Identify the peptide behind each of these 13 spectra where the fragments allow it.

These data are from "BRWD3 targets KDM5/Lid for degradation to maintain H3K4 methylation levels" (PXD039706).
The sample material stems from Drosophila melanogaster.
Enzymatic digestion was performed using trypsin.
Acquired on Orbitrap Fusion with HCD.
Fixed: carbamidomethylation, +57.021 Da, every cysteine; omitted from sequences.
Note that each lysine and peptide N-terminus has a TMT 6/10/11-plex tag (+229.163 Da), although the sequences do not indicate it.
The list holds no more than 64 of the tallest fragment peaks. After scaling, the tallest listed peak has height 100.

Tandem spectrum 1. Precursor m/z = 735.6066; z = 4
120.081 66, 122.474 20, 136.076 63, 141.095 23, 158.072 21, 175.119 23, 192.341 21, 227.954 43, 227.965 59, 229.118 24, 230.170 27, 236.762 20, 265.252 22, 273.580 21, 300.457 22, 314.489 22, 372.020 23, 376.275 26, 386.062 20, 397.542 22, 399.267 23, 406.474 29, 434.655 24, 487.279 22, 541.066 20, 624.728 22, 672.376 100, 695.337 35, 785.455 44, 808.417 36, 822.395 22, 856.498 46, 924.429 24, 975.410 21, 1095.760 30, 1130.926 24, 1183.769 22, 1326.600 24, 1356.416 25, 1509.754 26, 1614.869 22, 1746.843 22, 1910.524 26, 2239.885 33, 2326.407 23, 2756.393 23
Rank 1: LAEELAMSEEDDAQEQLIDIYER [highly likely, 90%]
Modified residues: only the fixed ones
Calculated mass: 2938.3957 Da
Bond coverage: 6 of 22
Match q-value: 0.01
Order not shown by the fragments: L1-E4, M7-L17, D19-E22
Assigned peaks: immonium Y (136.076); y1 (175.119); cleaved tag (230.170); b4 (672.376); y5 (695.337); b5 (785.455); y6 (808.417); b6 (856.498)

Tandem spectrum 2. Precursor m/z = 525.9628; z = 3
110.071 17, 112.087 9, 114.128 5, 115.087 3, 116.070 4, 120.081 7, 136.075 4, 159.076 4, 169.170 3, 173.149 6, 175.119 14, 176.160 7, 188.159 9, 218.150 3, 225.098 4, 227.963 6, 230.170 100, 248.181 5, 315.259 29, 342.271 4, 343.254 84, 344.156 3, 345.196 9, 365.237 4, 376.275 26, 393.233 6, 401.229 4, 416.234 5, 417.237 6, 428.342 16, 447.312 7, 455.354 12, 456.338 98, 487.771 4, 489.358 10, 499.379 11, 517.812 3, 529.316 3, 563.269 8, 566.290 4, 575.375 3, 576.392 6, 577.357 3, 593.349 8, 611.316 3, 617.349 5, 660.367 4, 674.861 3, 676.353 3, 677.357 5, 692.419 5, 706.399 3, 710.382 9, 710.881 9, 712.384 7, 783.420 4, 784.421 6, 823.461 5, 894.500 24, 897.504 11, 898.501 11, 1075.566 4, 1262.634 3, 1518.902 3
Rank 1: DALRDAEEAK [highly likely, 90%]
Modified residues: only the fixed ones
Calculated mass: 1574.8670 Da
Bond coverage: 5 of 9
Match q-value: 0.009
Order not shown by the fragments: R4-E8
Assigned peaks: immonium R-NH3 (112.087); cleaved tag (230.170); b1 (345.196); y1 (376.275); b2 (416.234); y2 (447.312); b3 (529.316); b5-NH3 (783.420)

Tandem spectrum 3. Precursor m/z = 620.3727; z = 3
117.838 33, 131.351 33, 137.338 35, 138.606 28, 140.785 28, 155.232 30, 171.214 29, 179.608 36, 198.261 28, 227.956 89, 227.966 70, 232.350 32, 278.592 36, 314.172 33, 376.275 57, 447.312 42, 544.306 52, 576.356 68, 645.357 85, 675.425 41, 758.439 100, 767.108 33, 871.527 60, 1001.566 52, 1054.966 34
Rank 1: WQTLIEAIVEAK [almost certain, 99%]
Modified residues: only the fixed ones
Calculated mass: 1858.0970 Da
Bond coverage: 8 of 11
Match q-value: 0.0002
Order not shown by the fragments: W1-Q2, E6-I8
Assigned peaks: int IEA (314.172); y1 (376.275); y2 (447.312); b2 (544.306); y3 (576.356); b3 (645.357); y4 (675.425); b4 (758.439); b5 (871.527)

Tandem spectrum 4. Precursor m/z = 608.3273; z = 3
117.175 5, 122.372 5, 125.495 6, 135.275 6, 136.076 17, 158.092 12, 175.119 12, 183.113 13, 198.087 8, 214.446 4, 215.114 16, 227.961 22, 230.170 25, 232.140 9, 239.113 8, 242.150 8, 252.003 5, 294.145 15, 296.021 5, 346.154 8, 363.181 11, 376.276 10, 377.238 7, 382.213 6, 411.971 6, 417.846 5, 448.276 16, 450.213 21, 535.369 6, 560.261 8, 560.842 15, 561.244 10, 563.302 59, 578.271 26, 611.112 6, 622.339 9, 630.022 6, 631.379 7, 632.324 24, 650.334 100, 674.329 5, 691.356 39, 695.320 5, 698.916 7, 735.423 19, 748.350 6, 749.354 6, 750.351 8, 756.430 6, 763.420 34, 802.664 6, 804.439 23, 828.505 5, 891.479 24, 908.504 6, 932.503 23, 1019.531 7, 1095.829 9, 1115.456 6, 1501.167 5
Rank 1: FADSLQQLLQSMGR [almost certain, 99%]
Modified residues: only the fixed ones
Calculated mass: 1821.9610 Da
Bond coverage: 13 of 13
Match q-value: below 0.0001
Order not shown by the fragments: none
Assigned peaks: y1-NH3 (158.092); y1 (175.119); y2-NH3 (215.114); cleaved tag (230.170); y2 (232.140); int LQ (242.150); y3-NH3 (346.154); y3 (363.181); b1 (377.238); b2 (448.276); y4 (450.213); y5-H2O (560.261); y5-NH3 (561.244); b3 (563.302); y5 (578.271); a4 (622.339); b4-H2O (632.324); b4 (650.334); y6-NH3 (674.329); y6 (691.356); a5 (735.423); b5 (763.420); y7 (804.439); b6 (891.479); y8 (932.503); b7 (1019.531)

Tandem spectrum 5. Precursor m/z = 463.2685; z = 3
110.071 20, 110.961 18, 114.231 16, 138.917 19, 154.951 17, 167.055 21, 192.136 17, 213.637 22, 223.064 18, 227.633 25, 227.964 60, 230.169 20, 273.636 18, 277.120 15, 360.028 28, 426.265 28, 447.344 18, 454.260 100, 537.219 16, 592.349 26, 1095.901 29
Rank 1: SHIQTSEK [more likely than not, 75%] or something unlisted [less likely, 25%]
Assigned peaks: immonium H (110.071); b2++ (227.633); cleaved tag (230.169); a2 (426.265); b2 (454.260); y3 (592.349)

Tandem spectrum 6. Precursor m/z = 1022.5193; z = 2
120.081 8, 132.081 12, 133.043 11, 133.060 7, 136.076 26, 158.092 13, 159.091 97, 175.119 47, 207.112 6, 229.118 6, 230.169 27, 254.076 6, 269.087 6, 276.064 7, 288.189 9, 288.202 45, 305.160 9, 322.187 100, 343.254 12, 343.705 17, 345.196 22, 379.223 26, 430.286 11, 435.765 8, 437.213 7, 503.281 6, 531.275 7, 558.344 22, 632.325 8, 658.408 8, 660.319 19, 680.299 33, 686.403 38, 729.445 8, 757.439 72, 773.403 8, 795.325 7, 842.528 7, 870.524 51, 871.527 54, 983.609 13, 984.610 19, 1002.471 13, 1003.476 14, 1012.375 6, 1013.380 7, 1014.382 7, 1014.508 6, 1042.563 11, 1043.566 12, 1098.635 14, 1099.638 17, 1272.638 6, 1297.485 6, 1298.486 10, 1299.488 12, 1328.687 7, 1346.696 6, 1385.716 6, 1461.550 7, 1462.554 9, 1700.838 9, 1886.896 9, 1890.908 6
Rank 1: DWEINDLNAQVNDLR [almost certain, 99%]
Modified residues: only the fixed ones
Calculated mass: 2043.0224 Da
Bond coverage: 7 of 14
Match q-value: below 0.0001
Order not shown by the fragments: N5-D6, L7-D13
Assigned peaks: y1-NH3 (158.092); immonium W (159.091); y1 (175.119); cleaved tag (230.169); y2 (288.202); b1 (345.196); a2 (503.281); b2 (531.275); a3 (632.325); b3 (660.319); b4 (773.403); b6 (1002.471); b6 M+1 (1003.476); y9 (1042.563); y9 M+1 (1043.566)

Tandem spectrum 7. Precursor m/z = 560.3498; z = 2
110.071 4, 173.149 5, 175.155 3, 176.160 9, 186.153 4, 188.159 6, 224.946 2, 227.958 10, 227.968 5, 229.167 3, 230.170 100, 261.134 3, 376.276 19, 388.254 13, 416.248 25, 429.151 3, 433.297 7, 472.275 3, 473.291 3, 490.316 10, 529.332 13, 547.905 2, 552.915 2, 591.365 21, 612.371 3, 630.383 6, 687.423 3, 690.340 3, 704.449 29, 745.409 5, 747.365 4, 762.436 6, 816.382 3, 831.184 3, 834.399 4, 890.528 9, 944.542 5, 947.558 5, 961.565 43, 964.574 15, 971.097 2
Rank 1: VMLGGGK [highly likely, 90%]
Modified residues: only the fixed ones
Calculated mass: 1118.6887 Da
Bond coverage: 3 of 6
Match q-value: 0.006
Order not shown by the fragments: V1-G4
Assigned peaks: cleaved tag (230.170); y1 (376.276); y2 (433.297); y3-NH3 (473.291); y3 (490.316); y4-H2O (529.332); b4-H2O (612.371); b4 (630.383)

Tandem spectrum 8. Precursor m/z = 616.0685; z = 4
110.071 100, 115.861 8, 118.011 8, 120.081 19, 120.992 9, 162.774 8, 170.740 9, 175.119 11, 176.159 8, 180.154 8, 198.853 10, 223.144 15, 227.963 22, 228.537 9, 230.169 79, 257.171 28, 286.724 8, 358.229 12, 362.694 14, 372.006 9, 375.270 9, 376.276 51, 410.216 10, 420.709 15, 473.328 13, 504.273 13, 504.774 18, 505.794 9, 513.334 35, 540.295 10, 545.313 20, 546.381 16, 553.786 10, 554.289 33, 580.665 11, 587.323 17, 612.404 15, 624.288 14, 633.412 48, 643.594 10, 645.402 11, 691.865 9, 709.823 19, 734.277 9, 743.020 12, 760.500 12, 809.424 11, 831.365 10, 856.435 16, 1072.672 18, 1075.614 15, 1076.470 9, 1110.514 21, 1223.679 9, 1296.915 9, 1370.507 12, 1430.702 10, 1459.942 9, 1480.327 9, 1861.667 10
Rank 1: TVDYTADDHNGFNAVVHK [highly likely, 90%]
Modified residues: only the fixed ones
Calculated mass: 2460.2439 Da
Bond coverage: 8 of 17
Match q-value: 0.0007
Order not shown by the fragments: T1-D3, Y4-T5, A6-D8, N10-G11, F12-V15
Assigned peaks: immonium H (110.071); immonium F (120.081); cleaved tag (230.169); y2++ (257.171); y1 (376.276); y2 (513.334); b3 (545.313); y3 (612.404); b9++ (624.288); b11++ (709.823); b5 (809.424); b13-H2O++ (831.365); b8 (1110.514)

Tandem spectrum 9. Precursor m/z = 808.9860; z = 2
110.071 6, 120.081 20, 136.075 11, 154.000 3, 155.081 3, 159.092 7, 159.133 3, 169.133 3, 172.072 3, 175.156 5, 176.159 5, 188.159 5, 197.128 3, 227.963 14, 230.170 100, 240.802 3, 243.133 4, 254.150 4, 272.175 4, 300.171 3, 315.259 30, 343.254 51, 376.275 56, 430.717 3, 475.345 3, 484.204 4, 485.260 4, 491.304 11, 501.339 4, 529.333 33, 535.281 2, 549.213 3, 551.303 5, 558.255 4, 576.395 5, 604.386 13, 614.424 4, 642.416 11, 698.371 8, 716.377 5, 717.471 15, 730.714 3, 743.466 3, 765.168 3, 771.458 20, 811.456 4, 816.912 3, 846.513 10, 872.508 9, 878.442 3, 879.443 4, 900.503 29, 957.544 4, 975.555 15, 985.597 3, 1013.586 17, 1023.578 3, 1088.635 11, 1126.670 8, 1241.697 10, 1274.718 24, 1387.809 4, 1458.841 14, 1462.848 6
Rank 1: IWLEELLDK [almost certain, 99%]
Modified residues: only the fixed ones
Calculated mass: 1615.9591 Da
Bond coverage: 8 of 8
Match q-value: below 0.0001
Order not shown by the fragments: none
Assigned peaks: immonium W (159.092); cleaved tag (230.170); int LE (243.133); int WL-CO (272.175); int WL (300.171); a1 (315.259); b1 (343.254); y1 (376.275); int LEEL (485.260); y2 (491.304); a2 (501.339); b2 (529.333); int WLEE (558.255); y3 (604.386); a3 (614.424); b3 (642.416); y4 (717.471); a4 (743.466); b4 (771.458); y5 (846.513); a5 (872.508); b5 (900.503); y6-H2O (957.544); y6 (975.555); a6 (985.597); b6 (1013.586); y7 (1088.635); b7 (1126.670); b8 (1241.697); y8 (1274.718)

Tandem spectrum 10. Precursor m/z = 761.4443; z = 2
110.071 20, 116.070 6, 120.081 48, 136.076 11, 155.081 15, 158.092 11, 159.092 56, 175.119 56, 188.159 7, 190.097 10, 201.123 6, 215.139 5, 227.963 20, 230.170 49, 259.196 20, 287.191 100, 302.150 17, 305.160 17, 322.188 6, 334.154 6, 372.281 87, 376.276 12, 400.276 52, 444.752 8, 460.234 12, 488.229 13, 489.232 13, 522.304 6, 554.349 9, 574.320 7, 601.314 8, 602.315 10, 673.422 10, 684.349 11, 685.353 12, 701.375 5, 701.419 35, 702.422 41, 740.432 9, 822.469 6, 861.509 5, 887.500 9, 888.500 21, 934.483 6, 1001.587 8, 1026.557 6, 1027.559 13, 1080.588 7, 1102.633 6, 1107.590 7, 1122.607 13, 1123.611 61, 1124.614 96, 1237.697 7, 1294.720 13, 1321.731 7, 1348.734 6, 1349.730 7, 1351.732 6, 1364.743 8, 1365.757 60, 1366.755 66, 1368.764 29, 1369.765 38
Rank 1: GIPGFWLTVFR [almost certain, 99%]
Modified residues: only the fixed ones
Calculated mass: 1520.8707 Da
Bond coverage: 8 of 10
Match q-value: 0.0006
Order not shown by the fragments: P3-G4, T8-V9
Assigned peaks: immonium F (120.081); y1-NH3 (158.092); immonium W (159.092); y1 (175.119); cleaved tag (230.170); a1 (259.196); b1 (287.191); int PGF (302.150); y2-NH3 (305.160); y2 (322.188); a2 (372.281); b2 (400.276); int PGFW (488.229); y4 (522.304); b4 (554.349); int PGFWL (601.314); a5 (673.422); b5 (701.419); b6 (887.500); y9 (1122.607)

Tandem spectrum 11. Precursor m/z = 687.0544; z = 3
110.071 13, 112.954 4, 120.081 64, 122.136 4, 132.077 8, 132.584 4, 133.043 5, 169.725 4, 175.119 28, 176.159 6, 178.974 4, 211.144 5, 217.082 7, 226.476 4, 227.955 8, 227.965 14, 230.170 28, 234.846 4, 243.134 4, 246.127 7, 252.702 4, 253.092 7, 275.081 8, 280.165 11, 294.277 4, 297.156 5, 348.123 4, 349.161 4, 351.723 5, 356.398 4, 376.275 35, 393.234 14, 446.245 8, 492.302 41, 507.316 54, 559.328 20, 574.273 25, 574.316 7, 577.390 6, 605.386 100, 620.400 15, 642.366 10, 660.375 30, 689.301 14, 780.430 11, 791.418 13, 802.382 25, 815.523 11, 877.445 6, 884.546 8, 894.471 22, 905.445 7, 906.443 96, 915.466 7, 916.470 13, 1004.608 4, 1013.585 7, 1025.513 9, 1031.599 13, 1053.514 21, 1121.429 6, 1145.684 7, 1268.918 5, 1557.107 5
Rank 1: YVLPLSEIILDFHDR [almost certain, 99%]
Modified residues: only the fixed ones
Calculated mass: 2058.1353 Da
Bond coverage: 10 of 14
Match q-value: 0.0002
Order not shown by the fragments: P4-L5, S6-E7, F12-D14
Assigned peaks: immonium H (110.071); immonium F (120.081); y1 (175.119); cleaved tag (230.170); b1 (393.234); b2 (492.302); y4 (574.273); a3 (577.390); b3 (605.386); y5 (689.301); y6 (802.382); b5 (815.523); b6-H2O (884.546); y7 (915.466); b7-H2O (1013.585); b7 (1031.599)

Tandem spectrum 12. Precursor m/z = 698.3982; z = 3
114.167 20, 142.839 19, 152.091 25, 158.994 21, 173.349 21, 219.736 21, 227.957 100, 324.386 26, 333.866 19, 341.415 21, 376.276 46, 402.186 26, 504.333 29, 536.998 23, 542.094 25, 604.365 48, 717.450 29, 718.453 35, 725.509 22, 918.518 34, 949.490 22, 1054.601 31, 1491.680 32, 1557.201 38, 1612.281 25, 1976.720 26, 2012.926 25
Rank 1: INFLNSIIADMQQK [highly likely, 90%]
Modified residues: only the fixed ones
Calculated mass: 2092.1756 Da
Bond coverage: 6 of 13
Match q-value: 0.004
Order not shown by the fragments: I1-F3, N5-S6, A9-Q12
Assigned peaks: y1 (376.276); y2 (504.333); b3 (604.365); b4 (717.450); b6 (918.518); y6 (949.490)

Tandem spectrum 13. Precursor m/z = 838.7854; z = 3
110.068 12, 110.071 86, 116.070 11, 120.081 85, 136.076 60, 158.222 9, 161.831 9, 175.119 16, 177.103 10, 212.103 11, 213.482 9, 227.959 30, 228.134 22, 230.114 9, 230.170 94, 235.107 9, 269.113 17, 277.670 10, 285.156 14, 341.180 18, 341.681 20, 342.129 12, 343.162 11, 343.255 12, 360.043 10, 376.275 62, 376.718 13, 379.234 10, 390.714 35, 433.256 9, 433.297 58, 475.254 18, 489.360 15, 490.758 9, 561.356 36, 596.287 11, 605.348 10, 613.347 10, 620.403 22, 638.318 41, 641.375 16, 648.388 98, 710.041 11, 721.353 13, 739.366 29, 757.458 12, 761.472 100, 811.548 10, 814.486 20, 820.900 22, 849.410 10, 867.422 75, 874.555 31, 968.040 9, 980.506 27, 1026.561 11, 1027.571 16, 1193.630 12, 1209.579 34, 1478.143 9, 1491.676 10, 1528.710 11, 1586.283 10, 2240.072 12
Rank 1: MNYTQLNDFGNLIISQGK [almost certain, 99%]
Modified residues: only the fixed ones
Calculated mass: 2513.3354 Da
Bond coverage: 12 of 17
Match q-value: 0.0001
Order not shown by the fragments: M1-N2, N7-D8, F9-L12
Assigned peaks: immonium F (120.081); immonium Y (136.076); int TQ-H2O (212.103); int LN (228.134); int TQ (230.114); cleaved tag (230.170); int GNL (285.156); int LND (343.162); y1 (376.275); y2 (433.297); b2 (475.254); y3 (561.356); b3 (638.318); y4 (648.388); b4-H2O (721.353); b4 (739.366); y5 (761.472); b5-H2O (849.410); b5 (867.422); y6 (874.555); b6 (980.506); b8 (1209.579)